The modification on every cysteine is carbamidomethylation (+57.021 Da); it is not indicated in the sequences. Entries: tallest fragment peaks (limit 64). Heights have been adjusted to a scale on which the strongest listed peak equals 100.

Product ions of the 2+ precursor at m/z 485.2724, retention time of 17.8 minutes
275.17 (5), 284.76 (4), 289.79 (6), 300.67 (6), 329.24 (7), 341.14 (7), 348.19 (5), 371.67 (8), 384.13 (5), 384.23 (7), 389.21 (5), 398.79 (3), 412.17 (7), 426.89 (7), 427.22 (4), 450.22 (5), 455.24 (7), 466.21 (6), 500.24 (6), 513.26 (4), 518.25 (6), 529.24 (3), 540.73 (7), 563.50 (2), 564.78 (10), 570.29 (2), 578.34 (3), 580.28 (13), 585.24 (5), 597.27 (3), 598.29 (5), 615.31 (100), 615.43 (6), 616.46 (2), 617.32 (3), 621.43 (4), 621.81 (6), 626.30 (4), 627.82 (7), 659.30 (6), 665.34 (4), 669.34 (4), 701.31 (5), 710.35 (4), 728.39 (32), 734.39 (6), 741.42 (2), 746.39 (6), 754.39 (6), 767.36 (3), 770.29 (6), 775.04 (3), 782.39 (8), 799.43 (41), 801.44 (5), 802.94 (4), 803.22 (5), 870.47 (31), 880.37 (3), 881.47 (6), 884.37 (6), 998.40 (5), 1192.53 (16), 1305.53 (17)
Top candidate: VAALPENAGK
Assignment confidence: very strong
Not ruled out: -
Mass error: +1.2 ppm
Matched intensity: 44%
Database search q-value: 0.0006
Order not fixed by the main ion series: A8-K10
Assignments: 275.17 [y3], 389.21 [y4], 427.22 [y9-17^2], 500.24 [y5-18], 518.25 [y5], 615.31 [y6], 728.39 [y7], 782.39 [y8-17], 799.43 [y8], 870.47 [y9]

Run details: Proteins were cut into peptides with trypsin. Note that the instrument was timsTOF Pro.